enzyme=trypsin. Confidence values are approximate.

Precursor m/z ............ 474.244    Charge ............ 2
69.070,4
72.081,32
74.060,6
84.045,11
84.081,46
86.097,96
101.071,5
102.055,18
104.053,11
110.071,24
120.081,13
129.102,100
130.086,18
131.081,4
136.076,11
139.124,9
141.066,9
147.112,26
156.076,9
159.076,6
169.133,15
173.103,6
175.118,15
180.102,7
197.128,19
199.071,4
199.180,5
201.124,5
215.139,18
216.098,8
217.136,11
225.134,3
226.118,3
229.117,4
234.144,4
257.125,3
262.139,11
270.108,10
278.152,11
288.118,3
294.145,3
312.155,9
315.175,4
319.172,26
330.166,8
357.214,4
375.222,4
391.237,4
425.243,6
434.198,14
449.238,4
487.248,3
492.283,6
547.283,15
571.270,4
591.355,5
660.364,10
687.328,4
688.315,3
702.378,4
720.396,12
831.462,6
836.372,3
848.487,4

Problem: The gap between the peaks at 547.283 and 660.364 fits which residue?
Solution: With a residue mass of 113.084, leucine or isoleucine (L/I) matches the gap of 113.081.

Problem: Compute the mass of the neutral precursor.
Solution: 946.473 Da, calculated as (m/z − 1.00728) × 2.

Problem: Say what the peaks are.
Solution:
175.118  y1 +R
319.172  y3 +GS
434.198  y4 +D
547.283  y5 +I
660.364  y6 +L
159.076  b2 +AS
288.118  b3 +E
141.066  b2-H2O
270.108  b3-H2O
131.081  a2
312.155  int(SEL-H2O)
330.166  int(SEL)
84.045  immonium E-H2O
86.097  immonium L/I
102.055  immonium E

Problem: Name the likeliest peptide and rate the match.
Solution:
* ASELIDGSR	99%